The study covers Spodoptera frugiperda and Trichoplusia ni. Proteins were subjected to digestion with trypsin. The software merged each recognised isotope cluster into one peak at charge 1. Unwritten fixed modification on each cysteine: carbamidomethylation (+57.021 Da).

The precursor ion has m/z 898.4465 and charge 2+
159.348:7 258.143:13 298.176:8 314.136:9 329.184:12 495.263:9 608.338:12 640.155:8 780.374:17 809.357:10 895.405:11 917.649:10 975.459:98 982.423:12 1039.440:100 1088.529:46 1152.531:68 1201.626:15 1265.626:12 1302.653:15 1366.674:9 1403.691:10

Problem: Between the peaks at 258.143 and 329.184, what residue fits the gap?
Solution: Between the peaks lies a gap of 71.041, matching alanine (A), for which the residue mass is 71.037.

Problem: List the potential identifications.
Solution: SGLATTLLGSDGTASAM[Oxidation]AR (confidence 99%)

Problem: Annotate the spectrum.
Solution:
  258.143 b3
  329.184 b4
  780.374 y8
  895.405 y9
  982.423 y10
  1039.440 y11
  1088.529 y12-CH4SO
  1152.531 y12
  1201.626 y13-CH4SO
  1265.626 y13
  1366.674 y14
  1403.691 b16